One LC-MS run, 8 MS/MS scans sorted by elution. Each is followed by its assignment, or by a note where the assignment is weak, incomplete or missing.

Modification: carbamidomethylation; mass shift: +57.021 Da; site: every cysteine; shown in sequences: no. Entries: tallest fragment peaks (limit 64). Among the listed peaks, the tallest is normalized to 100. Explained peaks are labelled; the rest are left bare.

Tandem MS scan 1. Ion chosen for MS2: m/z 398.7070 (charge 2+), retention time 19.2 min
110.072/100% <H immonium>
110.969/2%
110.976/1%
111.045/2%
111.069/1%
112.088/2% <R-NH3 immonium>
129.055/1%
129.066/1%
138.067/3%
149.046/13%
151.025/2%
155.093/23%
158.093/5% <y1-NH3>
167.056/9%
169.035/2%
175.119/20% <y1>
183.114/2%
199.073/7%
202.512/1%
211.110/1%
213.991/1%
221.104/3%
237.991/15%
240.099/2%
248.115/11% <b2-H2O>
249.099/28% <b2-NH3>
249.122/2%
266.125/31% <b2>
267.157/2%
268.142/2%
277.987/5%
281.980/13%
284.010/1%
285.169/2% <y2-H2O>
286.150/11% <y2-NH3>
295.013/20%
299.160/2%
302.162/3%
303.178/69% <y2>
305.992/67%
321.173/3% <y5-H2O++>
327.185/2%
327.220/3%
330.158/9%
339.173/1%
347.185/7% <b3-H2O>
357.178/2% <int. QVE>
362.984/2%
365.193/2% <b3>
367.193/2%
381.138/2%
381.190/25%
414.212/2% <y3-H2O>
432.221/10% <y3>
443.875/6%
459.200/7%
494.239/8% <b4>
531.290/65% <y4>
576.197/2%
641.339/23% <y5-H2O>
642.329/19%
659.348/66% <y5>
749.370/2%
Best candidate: HQVEQR 0.99
Calculated monoisotopic mass: 795.3987 Da; Cleavages seen: 5 of 5; Source protein: KICSTOR complex protein kaptin (KPTN, Q9Y664); Protein's organism: Homo sapiens

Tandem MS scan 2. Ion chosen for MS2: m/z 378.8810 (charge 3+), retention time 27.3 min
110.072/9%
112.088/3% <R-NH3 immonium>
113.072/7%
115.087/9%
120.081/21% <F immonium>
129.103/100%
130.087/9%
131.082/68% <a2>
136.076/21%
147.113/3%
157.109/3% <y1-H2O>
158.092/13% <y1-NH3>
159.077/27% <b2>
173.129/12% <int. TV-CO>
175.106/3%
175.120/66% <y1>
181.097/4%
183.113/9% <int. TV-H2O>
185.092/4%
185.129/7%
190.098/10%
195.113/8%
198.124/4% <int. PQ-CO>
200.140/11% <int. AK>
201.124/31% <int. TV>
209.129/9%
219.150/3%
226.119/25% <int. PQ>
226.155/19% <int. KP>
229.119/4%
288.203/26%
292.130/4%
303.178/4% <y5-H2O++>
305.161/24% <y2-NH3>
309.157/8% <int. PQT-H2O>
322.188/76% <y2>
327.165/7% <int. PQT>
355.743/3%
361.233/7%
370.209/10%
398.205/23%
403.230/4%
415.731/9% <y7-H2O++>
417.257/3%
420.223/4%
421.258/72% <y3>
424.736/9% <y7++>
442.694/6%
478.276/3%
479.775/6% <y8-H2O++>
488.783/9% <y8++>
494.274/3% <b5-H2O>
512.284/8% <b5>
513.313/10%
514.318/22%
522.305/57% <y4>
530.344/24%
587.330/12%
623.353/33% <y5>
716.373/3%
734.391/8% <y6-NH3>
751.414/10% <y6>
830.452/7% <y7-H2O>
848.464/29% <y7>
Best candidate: SAKPQTTVFR 0.99
Calculated monoisotopic mass: 1133.6193 Da; Cleavages seen: 8 of 9; Source protein: Kelch-like protein 15 (KLHL15, Q96M94); Protein's organism: Homo sapiens

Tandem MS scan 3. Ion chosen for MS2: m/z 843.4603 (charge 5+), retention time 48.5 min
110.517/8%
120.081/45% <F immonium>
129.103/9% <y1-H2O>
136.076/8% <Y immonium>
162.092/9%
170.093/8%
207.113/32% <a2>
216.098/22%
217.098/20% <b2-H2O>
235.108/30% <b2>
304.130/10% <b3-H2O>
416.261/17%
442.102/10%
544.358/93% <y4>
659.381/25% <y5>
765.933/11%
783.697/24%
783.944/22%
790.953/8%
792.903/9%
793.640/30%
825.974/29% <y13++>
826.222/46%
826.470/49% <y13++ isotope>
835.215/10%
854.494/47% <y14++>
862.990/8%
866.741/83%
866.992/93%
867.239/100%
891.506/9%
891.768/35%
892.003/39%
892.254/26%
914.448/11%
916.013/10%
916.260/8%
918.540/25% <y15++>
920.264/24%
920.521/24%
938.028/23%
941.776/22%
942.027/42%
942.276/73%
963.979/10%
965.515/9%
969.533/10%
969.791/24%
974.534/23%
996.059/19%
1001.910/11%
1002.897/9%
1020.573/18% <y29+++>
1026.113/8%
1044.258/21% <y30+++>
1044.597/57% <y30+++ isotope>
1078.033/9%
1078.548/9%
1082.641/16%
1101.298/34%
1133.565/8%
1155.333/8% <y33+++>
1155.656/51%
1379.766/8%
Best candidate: FSSQSNVYGLAGGAGGRGELLAATLKGKVLGFRYQDLRQK 0.60

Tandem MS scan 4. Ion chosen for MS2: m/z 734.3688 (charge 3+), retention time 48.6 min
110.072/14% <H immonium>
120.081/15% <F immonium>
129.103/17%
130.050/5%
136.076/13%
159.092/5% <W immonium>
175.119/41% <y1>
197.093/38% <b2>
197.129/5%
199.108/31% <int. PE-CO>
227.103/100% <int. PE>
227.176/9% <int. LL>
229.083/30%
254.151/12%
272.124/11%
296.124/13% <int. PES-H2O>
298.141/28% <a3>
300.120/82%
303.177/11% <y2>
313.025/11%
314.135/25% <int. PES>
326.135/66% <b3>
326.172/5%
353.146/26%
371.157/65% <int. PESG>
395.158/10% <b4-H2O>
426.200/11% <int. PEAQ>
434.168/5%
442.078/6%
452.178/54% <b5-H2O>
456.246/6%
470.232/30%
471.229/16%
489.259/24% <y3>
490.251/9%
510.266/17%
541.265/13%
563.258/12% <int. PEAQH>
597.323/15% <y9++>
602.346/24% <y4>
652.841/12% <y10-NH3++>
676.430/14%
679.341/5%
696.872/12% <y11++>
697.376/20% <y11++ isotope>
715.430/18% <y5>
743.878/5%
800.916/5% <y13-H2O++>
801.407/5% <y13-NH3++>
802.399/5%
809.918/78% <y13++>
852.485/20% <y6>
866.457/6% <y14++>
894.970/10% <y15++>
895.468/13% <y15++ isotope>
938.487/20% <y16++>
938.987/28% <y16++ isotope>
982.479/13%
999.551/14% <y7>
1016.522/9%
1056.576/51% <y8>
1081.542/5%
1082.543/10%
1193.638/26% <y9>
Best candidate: (ac)-GPESGLPEAQHGFHLLWQR 0.99
Calculated monoisotopic mass: 2200.0814 Da; Cleavages seen: 15 of 18; Source protein: KICSTOR complex protein kaptin (KPTN, Q9Y664); Protein's organism: Homo sapiens

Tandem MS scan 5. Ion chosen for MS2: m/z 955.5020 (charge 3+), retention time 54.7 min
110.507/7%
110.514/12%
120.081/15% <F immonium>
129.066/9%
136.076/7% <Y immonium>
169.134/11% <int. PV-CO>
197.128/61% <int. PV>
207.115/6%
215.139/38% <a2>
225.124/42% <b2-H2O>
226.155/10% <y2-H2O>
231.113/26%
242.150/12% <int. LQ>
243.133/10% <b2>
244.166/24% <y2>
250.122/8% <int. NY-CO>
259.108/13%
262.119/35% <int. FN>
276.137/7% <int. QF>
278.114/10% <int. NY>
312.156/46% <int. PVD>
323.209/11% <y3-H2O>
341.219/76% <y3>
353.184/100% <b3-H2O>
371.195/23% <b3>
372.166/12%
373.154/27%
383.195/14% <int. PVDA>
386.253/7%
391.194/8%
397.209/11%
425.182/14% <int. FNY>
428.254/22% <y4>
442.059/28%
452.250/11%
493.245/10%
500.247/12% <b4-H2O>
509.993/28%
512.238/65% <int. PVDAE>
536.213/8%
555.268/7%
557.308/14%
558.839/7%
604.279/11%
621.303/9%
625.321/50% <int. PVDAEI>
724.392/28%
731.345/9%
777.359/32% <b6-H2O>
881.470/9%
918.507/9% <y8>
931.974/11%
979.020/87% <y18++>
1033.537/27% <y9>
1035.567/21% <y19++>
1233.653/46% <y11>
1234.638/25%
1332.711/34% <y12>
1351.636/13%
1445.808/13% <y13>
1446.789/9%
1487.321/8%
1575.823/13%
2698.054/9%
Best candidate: ELQFNYIPVDAEIVSIDTFNKSPPK 0.99
Calculated monoisotopic mass: 2863.4644 Da; Cleavages seen: 12 of 24; Source protein: KICSTOR complex protein kaptin (KPTN, Q9Y664); Protein's organism: Homo sapiens

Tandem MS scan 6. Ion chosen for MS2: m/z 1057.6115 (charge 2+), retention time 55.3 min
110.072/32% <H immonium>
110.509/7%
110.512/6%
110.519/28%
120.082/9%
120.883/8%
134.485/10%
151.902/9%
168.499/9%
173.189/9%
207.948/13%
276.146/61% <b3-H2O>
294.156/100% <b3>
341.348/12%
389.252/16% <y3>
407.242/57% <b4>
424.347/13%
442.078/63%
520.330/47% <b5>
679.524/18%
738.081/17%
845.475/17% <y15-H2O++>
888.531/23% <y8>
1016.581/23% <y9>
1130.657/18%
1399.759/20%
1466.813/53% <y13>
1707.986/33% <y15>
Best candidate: GVHILQHSLIQASELVLTR 0.90
Calculated monoisotopic mass: 2113.2008 Da; Cleavages seen: 7 of 18; Source protein: KICSTOR complex protein kaptin (KPTN, Q9Y664); Protein's organism: Homo sapiens

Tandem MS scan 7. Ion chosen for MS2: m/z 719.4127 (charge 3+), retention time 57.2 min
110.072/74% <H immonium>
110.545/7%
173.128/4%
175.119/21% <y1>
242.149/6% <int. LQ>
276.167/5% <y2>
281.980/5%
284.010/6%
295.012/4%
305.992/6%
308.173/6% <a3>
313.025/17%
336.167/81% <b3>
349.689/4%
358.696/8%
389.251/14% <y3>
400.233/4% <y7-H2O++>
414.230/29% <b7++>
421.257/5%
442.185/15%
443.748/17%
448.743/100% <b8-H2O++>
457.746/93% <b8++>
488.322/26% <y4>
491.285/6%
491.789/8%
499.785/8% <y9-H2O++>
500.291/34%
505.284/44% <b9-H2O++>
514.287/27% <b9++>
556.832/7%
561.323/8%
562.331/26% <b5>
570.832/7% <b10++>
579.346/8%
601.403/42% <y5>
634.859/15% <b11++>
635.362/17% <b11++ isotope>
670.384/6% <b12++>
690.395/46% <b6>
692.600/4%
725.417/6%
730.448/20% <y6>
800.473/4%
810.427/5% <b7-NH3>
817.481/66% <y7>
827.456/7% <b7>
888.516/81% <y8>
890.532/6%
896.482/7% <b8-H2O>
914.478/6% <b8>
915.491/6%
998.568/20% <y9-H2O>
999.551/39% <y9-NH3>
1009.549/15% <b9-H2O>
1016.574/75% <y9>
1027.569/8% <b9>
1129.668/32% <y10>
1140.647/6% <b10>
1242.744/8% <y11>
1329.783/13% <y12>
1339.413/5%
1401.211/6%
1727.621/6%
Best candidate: (ac)-GVHILQHSLIQASELVLTR 0.99
Calculated monoisotopic mass: 2155.2113 Da; Cleavages seen: 15 of 18; Source protein: KICSTOR complex protein kaptin (KPTN, Q9Y664); Protein's organism: Homo sapiens

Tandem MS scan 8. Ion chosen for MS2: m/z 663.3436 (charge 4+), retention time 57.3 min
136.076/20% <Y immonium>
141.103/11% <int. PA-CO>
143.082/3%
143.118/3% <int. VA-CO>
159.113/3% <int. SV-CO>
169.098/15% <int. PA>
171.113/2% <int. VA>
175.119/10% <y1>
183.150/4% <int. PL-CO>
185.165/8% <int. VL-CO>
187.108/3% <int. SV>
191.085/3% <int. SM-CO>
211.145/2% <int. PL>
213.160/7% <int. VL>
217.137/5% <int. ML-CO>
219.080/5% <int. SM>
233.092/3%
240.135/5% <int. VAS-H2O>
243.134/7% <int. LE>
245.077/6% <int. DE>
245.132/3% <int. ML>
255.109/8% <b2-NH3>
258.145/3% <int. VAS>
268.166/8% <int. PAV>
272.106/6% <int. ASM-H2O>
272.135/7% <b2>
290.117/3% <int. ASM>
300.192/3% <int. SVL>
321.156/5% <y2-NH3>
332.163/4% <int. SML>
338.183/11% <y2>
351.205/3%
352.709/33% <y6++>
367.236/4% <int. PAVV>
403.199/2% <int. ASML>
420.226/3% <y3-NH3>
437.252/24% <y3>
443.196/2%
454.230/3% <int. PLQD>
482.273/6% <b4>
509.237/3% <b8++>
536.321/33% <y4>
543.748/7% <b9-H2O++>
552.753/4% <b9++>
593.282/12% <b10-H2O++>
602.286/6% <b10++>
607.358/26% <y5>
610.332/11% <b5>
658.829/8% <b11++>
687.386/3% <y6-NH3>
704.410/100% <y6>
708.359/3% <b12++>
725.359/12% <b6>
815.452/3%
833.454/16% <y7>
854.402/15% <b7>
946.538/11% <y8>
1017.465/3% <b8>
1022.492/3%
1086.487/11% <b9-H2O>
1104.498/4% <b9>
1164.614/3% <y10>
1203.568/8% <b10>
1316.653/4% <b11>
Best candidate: DRPLQDEYSVLVASMLEPAVVYR 0.99
Calculated monoisotopic mass: 2649.3472 Da; Cleavages seen: 19 of 22; Source protein: KICSTOR complex protein kaptin (KPTN, Q9Y664); Protein's organism: Homo sapiens

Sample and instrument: Sample from Homo sapiens. Digestion was done with trypsin. Peptide fragmentation: HCD.